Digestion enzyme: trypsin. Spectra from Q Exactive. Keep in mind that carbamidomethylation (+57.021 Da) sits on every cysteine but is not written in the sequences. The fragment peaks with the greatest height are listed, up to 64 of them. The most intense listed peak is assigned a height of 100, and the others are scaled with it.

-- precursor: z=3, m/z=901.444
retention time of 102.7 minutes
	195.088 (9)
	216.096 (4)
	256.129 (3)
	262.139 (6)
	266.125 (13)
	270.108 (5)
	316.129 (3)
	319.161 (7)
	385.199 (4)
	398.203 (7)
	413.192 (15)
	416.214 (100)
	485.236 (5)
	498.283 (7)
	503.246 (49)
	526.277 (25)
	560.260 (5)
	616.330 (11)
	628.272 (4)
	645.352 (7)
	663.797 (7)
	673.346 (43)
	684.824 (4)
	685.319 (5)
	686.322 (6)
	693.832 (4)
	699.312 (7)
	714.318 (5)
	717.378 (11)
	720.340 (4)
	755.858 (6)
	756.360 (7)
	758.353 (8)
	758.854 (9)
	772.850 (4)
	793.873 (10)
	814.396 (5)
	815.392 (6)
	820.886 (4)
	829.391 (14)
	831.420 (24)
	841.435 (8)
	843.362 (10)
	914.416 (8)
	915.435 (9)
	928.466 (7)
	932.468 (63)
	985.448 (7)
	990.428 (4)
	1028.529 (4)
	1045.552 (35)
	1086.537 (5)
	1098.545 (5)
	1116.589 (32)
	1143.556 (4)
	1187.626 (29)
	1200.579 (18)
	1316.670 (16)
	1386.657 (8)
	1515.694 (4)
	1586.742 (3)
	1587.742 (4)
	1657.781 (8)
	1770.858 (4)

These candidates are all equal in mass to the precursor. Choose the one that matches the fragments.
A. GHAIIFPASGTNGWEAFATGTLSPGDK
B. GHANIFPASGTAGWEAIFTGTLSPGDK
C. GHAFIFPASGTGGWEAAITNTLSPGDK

Best fit: C
Matching b and y ions: 8 for A, 8 for B and 31 for C.

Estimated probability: 99%
What each peak is:
y4	416.214
y9	932.468
y5	503.246
b6	673.346
y10	1045.552
y11	1116.589
y12	1187.626
b5	526.277
y8	831.420
b13	1200.579
y13	1316.670
b4	413.192
b17^2+	829.391
b3	266.125
y6	616.330
y7	717.378
b16^2+	793.873
b2	195.088
y9-NH3	915.435
b15^2+ M+1	758.854
b15^2+	758.353
b14	1386.657
b8	841.435
b17	1657.781
y4-H2O	398.203
y3	319.161
a5	498.283
a6	645.352
b9	928.466
y2	262.139
b11	1086.537
y5-H2O	485.236
y8-NH3	814.396
int(PGD)	270.108
b15	1515.694
y10-NH3	1028.529
a4	385.199
b12	1143.556
b14^2+	693.832
b18	1770.858
int(TN)	216.096
b16 M+1	1587.742
b14-H2O^2+	684.824
int(PAS)	256.129
int(WE)	316.129
b16	1586.742